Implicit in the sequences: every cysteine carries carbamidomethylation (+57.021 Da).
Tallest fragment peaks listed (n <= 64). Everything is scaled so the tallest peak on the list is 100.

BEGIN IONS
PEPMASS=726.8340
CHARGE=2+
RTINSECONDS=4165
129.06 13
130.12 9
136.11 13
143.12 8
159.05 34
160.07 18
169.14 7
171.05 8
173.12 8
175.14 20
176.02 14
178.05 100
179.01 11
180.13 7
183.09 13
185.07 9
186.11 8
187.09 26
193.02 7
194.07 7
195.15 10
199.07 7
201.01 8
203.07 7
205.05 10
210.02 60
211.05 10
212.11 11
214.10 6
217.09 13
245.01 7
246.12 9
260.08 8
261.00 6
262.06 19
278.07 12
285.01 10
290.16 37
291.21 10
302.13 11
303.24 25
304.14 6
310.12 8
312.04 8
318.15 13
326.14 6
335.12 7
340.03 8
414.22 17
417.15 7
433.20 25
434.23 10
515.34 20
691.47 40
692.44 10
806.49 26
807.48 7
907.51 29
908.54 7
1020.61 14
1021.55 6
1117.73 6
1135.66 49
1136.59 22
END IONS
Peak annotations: 175.14 -> y1 +R, 335.12 -> y2 +C, 691.47 -> y6, 806.49 -> y7 +D, 907.51 -> y8 +T, 1020.61 -> y9 +L, 1135.66 -> y10 +D, 318.15 -> b2 +MW, 433.20 -> b3 +D, 515.34 -> y4-H2O, 1117.73 -> y10-H2O, 290.16 -> a2, 159.05 -> Imm-W, 692.44 -> y6 13C, 807.48 -> y7 13C, 908.54 -> y8 13C, 1021.55 -> y9 13C, 1136.59 -> y10 13C
Sequences that fit:
#1 MWDLTDASVVCR (prob. 99%)
Formula: C61H97N17O20S2; Theoretical neutral mass: 1451.6537 Da; Error: -0.2 ppm; Matched intensity: 38%; Bond coverage: 7 of 11; Neutral mass: 1451.653 Da; Specificity: one end was not made by the enzyme

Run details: The sample was digested using trypsin. The experiment used HCD for fragmentation. Fragment masses are of low resolution, good to about 0.5 m/z.